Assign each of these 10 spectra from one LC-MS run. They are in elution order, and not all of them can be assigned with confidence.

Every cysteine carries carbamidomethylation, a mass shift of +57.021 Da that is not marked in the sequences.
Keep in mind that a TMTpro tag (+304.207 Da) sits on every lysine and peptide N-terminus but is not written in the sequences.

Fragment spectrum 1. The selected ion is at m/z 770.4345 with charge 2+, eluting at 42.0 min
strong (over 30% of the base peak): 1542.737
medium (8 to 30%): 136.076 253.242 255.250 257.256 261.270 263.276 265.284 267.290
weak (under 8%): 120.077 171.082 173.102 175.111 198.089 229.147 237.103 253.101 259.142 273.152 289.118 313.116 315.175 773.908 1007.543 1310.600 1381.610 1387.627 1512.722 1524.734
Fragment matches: -
Interpretation: TQPTQDNK - 0.60

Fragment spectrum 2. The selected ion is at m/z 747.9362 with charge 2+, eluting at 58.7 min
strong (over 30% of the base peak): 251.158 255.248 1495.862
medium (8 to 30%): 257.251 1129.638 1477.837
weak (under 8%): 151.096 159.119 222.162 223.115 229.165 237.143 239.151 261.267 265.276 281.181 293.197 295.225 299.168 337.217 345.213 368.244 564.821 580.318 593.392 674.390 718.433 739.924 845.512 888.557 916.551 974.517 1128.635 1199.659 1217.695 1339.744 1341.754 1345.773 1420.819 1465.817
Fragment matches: -
Interpretation: not identified

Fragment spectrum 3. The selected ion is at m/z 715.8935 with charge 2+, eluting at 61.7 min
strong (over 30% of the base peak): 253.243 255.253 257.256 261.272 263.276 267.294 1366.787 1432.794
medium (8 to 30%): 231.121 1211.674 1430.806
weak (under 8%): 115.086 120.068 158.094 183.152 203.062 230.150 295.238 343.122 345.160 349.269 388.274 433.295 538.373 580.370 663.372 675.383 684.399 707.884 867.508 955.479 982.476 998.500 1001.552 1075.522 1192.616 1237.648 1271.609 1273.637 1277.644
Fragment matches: -
Interpretation: no reliable match

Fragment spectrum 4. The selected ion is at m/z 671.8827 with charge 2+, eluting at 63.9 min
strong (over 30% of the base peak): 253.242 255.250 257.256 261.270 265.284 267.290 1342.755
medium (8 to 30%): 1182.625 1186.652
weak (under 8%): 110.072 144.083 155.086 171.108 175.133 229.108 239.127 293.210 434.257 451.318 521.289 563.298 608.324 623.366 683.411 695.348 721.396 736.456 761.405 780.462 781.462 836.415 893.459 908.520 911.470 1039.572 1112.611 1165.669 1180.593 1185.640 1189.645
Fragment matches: -
Interpretation: none found

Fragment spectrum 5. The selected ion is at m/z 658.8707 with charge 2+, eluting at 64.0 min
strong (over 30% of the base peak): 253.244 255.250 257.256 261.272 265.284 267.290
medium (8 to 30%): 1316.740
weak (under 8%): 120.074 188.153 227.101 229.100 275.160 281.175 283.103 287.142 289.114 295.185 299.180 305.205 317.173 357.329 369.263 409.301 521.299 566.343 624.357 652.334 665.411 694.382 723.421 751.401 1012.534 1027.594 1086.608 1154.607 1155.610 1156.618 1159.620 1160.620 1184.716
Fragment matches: -
Interpretation: unidentified

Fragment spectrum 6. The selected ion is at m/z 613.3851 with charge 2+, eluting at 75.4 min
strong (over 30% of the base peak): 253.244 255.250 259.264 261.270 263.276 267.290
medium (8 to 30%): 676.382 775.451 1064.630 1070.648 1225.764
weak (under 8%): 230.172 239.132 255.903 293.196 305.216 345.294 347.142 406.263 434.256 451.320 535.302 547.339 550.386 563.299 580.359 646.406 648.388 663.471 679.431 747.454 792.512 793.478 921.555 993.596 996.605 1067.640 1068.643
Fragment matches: -
Interpretation: unassigned

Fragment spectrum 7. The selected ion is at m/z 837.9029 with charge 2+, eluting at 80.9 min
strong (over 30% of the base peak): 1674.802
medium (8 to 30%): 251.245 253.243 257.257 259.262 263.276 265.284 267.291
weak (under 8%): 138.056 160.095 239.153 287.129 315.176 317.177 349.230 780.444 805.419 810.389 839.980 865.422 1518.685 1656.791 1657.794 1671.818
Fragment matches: y6 = 810.389 | b5 = 865.422 | p = 1674.802
Interpretation: STQEDWQSFSR - 0.60

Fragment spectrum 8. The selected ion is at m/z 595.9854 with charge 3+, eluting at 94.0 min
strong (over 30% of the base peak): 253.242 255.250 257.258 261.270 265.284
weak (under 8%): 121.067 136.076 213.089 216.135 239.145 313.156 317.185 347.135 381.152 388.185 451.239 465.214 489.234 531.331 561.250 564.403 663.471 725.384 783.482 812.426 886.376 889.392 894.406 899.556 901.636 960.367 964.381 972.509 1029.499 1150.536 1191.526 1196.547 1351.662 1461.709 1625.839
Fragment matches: -
Interpretation: unassigned

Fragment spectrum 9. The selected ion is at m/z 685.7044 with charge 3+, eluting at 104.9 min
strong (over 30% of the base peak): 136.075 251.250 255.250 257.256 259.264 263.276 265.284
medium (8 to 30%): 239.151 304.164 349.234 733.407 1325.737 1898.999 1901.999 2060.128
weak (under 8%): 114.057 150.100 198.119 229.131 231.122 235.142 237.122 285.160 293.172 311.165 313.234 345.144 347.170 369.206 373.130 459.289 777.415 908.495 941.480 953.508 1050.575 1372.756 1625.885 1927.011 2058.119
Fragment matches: -
Interpretation: no reliable match

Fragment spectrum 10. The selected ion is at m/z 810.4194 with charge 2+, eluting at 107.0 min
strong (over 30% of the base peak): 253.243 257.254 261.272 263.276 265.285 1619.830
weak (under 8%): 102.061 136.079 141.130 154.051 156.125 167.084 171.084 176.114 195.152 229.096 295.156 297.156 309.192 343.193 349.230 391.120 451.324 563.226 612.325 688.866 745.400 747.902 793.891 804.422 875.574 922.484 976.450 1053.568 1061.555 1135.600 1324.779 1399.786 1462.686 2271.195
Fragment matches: b5 = 976.450 | p = 1619.830
Interpretation: DYTYEELLNR - 0.25

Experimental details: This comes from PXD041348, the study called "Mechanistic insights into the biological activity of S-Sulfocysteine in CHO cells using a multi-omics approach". This sample is of Cricetulus griseus origin. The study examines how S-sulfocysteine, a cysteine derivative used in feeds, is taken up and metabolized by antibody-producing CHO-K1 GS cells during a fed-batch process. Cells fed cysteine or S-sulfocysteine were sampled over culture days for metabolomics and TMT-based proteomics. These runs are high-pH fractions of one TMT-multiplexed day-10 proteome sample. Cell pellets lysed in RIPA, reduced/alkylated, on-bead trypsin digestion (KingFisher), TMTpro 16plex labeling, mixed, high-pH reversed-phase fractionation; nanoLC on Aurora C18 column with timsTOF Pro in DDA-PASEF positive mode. Proteolysis: trypsin. These spectra were measured on timsTOF Pro.